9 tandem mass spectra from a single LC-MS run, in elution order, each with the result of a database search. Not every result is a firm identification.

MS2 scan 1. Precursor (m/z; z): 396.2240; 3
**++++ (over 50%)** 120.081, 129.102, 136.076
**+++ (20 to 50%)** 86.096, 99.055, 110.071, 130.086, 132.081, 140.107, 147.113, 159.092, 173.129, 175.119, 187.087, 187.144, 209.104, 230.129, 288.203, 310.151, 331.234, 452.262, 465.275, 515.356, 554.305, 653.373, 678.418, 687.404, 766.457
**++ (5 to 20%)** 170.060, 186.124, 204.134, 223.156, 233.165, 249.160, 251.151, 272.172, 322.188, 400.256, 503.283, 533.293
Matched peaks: 147.11 = y1, 503.28 = y4, 687.40 = y5, 465.28 = y8(2+), 129.10 = y1-H2O, 130.09 = y1-NH3, 230.13 = a2, 86.10 = immonium L/I, 159.09 = immonium W
Best candidate: AWGGKK[Propionyl]ENLK
Confidence: 40%

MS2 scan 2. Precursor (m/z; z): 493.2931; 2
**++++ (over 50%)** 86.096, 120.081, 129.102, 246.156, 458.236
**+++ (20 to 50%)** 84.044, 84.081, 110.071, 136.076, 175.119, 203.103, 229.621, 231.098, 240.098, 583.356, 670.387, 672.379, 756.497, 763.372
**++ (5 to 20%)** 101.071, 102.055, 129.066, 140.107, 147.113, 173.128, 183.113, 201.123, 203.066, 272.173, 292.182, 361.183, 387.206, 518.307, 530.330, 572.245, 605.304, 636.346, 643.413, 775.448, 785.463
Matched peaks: 175.12 = y1, 672.38 = y7, 785.46 = y8, 201.12 = b2, 183.11 = b2-H2O, 173.13 = a2, 84.08 = immonium K-NH3, 86.10 = immonium L/I
Best candidate: TVIKSGAPGR
Confidence: 30%
Could also be: LSLGAQK[Propionyl]GR (confidence 25%)

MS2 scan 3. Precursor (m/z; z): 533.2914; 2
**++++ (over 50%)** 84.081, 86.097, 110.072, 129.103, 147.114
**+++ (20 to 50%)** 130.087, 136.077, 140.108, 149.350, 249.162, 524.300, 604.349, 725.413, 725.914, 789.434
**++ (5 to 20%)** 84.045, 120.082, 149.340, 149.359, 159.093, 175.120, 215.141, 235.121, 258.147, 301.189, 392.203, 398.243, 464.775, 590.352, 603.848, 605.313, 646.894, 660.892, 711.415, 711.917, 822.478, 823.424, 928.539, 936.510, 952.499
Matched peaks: 147.11 = y1, 392.20 = y3, 605.31 = y5, 789.43 = y6, 952.50 = y7, 129.10 = y1-H2O, 130.09 = y1-NH3, 249.16 = a2, 398.24 = K[Propionyl]NV internal, 84.08 = immonium K-NH3, 86.10 = immonium L/I, 136.08 = immonium Y
Best candidate: IYK[Propionyl]NVMNK
Confidence: 90%
Chemical formula: C48H80N12O13S

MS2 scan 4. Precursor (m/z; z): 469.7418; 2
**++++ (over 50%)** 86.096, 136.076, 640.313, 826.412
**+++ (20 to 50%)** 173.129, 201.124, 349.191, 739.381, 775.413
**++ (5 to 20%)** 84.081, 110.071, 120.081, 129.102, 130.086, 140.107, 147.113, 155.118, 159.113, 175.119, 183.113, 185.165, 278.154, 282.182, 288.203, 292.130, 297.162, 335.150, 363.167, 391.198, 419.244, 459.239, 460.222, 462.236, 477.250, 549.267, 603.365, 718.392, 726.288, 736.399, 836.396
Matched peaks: 175.12 = y1, 288.20 = y2, 419.24 = y3, 603.37 = y4, 718.39 = y5, 775.41 = y6, 86.10 = immonium L/I, 136.08 = immonium Y
Best candidate: YGDK[Propionyl]MLR
Confidence: 90%
Chemical formula: C41H67N11O12S

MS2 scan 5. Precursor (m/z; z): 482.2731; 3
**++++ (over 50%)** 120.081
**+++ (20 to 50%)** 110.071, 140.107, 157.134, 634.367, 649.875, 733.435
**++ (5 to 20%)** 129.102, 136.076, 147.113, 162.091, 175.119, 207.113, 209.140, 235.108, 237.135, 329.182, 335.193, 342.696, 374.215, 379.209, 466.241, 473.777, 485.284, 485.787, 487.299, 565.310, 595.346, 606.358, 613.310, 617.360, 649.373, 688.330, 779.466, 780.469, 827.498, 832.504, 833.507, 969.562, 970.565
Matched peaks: 175.12 = y1, 374.22 = y3, 487.30 = y4, 634.37 = y5, 733.44 = y6, 832.50 = y7, 969.56 = y8, 485.28 = y8(2+), 649.37 = y11(2+), 235.11 = b2, 613.31 = b5, 207.11 = a2, 209.14 = HV-CO internal, 237.14 = HV internal, 329.18 = SGK[Propionyl] internal, 379.21 = GK[Propionyl]H internal, 466.24 = SGK[Propionyl]H internal, 110.07 = immonium H, 120.08 = immonium F
Best candidate: FSGK[Propionyl]HVVFIAQR
Confidence: 90%
Chemical formula: C68H105N19O16

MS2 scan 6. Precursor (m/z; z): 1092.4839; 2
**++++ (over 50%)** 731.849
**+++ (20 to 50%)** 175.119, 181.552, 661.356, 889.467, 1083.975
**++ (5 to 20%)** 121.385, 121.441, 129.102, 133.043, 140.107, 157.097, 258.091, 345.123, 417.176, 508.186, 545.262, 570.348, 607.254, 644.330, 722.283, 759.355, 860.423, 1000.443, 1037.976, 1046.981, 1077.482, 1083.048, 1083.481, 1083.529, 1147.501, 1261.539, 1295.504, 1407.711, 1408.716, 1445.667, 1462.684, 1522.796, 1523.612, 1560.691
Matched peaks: 175.12 = y1, 661.36 = y5, 889.47 = y7, 1462.68 = y11, 731.85 = y11(2+), 1000.44 = y15(2+), 345.12 = b3, 508.19 = b4, 607.25 = b5, 722.28 = b6, 1295.50 = b10, 1523.61 = b12, 545.26 = y4-NH3, 644.33 = y5-NH3, 759.36 = y6-NH3, 1147.50 = y9-NH3, 1261.54 = y10-NH3, 1445.67 = y11-NH3, 1560.69 = y12-NH3, 157.10 = a2, 1083.48 = precursor-H2O(2+), 1083.98 = precursor-NH3(2+), 258.09 = PC[Carbamidomethyl] internal, 133.04 = immonium C(cam)
Best candidate: SPC[Carbamidomethyl]YVDK[Propionyl]NC[Carbamidomethyl]DLDVAC[Carbamidomethyl]RR
Confidence: 90%
Chemical formula: C88H142N28O31S3

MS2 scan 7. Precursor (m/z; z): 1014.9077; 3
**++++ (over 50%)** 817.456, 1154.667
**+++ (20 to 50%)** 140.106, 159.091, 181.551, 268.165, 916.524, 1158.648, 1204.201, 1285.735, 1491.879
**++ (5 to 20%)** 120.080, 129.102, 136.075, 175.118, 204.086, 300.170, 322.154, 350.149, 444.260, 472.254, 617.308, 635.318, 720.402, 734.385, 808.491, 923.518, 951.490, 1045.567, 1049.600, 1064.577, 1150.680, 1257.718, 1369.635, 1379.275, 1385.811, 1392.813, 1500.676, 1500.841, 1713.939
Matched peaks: 175.12 = y1, 720.40 = y6, 817.46 = y7, 916.52 = y8, 1045.57 = y9, 1158.65 = y10, 1257.72 = y11, 1385.81 = y12, 1500.84 = y13, 1713.94 = y15, 1049.60 = y18(2+), 1154.67 = y20(2+), 1204.20 = y21(2+), 1285.74 = y22(2+), 472.25 = b4, 635.32 = b5, 734.39 = b6, 268.17 = b3-H2O, 617.31 = b5-H2O, 444.26 = a4, 300.17 = LW internal, 322.15 = WY-CO internal, 350.15 = WY internal, 136.08 = immonium Y, 159.09 = immonium W
Best candidate: ATLWYVPLSLK[Propionyl]NVDKVLEVPPVVYSR picked at isotope +1
Confidence: 90%
Chemical formula: C145H229N33O38

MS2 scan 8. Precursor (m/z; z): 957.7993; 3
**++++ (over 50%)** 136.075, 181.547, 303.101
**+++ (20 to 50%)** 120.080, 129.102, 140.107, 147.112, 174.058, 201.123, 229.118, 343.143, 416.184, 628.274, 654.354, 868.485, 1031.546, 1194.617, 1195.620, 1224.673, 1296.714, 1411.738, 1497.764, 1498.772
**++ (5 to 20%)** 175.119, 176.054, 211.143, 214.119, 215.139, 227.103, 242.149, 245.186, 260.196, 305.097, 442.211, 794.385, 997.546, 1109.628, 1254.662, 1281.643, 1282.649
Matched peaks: 245.19 = y2, 868.49 = b7, 1031.55 = b8, 1194.62 = b9, 1281.64 = b10, 136.08 = immonium Y, 1195.62 = b9 isotope, 1282.65 = b10 isotope
Best candidate: ILRDIEQYYSTQIDEMPMN[Deamidated]VADLI
Confidence: 50%

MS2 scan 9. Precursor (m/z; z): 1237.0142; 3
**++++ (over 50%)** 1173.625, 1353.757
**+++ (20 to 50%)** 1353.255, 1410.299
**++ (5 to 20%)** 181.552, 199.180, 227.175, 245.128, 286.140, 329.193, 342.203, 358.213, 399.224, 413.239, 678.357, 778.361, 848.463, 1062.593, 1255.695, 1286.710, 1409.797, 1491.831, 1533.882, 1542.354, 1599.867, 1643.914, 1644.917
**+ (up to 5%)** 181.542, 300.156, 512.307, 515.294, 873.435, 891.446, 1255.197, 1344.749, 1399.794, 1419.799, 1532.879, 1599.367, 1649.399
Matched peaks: 329.19 = y3, 515.29 = y5, 678.36 = y6, 848.46 = y8, 1173.63 = y11, 1286.71 = y12, 1399.79 = y13, 1643.91 = y15, 1255.20 = y22(2+), 1353.26 = y24(2+), 1409.80 = y25(2+), 1599.37 = y28(2+), 227.18 = b2, 342.20 = b3, 413.24 = b4, 512.31 = b5, 891.45 = b8, 1344.75 = y24-NH3(2+), 873.44 = b8-H2O, 199.18 = a2, 245.13 = PF internal, 286.14 = DAV internal, 300.16 = LDA internal, 358.21 = PFL internal, 399.22 = LDAV internal, 1353.76 = y24(2+) isotope, 1410.30 = y25(2+) isotope, 1644.92 = y15 isotope
Best candidate: LLDAVDTYIPVPARDLEK[Propionyl]PFLLPVEAVYSVPGR
Confidence: 35%

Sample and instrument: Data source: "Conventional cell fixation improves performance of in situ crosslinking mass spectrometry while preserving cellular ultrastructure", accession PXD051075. The study's record names Escherichia coli and Homo sapiens. The sample: strain: A549; material: cells; treatment: no fixation; dose: 1 mM labeling reagent; time: 30 min labeling; medium: Ham's F-12K with 10% FBS. The digest was prepared with trypsin. Acquired on Orbitrap Eclipse with HCD.